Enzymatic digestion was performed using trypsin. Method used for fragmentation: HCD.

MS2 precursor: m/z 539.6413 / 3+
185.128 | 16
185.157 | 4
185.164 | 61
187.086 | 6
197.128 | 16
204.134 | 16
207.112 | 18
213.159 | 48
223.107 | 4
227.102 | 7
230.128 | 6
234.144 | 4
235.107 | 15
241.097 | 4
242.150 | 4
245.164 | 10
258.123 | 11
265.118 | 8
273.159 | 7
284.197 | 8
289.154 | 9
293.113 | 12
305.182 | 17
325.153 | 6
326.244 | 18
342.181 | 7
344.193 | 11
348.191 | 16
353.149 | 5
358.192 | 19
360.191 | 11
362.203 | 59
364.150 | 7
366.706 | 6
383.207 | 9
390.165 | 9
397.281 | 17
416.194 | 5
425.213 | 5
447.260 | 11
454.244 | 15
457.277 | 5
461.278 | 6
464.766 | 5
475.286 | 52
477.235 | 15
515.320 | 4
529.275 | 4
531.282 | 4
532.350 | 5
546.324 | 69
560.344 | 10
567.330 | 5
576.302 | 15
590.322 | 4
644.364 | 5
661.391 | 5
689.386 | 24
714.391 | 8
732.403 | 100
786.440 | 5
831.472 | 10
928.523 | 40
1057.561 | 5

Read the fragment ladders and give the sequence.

Precursor neutral mass is 1615.902 Da (m/z 539.6413, charge state 3+).

From a start of water plus a proton (19.018), the y ions read from the C-terminal end:
y2 204.134: +185.116 = a gap that could be G + K
y3 305.182: +101.048 = T
y4 362.203: +57.021 = G
y5 475.286: +113.083 = L/I
y6 546.324: +71.038 = A
y7 732.403: +186.079 = W
y8 831.472: +99.069 = V
y9 928.523: +97.051 = P
y10 1057.561: +129.038 = E
Taking the last y ion from MH+ leaves 559.35 = a gap that this step does not resolve

b series, reading in from the N-terminus, initial value a proton (1.007):
b2 213.159: +212.152 = a gap that could be L/I + V
b3 326.244: +113.085 = L/I
b4 397.281: +71.037 = A
b5 560.344: +163.063 = Y
b6 689.386: +129.042 = E
b7 786.440: +97.054 = P

Result: [212.152]LAYEPVWALGT[185.116], incomplete where a mass is shown. I and L are not distinguished.

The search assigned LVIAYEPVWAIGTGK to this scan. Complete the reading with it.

212.152: LV, 212.152 by calculation
185.116: GK, 185.116 by calculation
The peptide's calculated mass is 1615.897 Da.

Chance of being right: 0.99
Annotation: 204.13 [y2+] | 305.18 [y3+] | 362.20 [y4+] | 475.29 [y5+] | 546.32 [y6+] | 732.40 [y7+] | 366.71 [y7++] | 831.47 [y8+] | 928.52 [y9+] | 464.77 [y9++] | 1057.56 [y10+] | 213.16 [b2+] | 326.24 [b3+] | 397.28 [b4+] | 560.34 [b5+] | 689.39 [b6+] | 786.44 [b7+] | 344.19 [y4-H2O+] | 457.28 [y5-H2O+] | 714.39 [y7-H2O+] | 358.19 [y7-NH3++] | 185.16 [a2+] | 532.35 [a5+] | 661.39 [a6+] | 185.13 [internal-IA] | 197.13 [internal-PV] | 207.11 [internal-AY-CO] | 227.10 [internal-EP] | 230.13 [internal-WA-CO] | 235.11 [internal-AY] | 242.15 [internal-AIG] | 258.12 [internal-WA] | 265.12 [internal-YE-CO] | 284.20 [internal-VIA] | 293.11 [internal-YE] | 348.19 [internal-IAY] | 364.15 [internal-AYE] | 383.21 [internal-PVW] | 390.17 [internal-YEP] | 447.26 [internal-VIAY] | 454.24 [internal-PVWA] | 477.24 [internal-IAYE] | 567.33 [internal-PVWAI]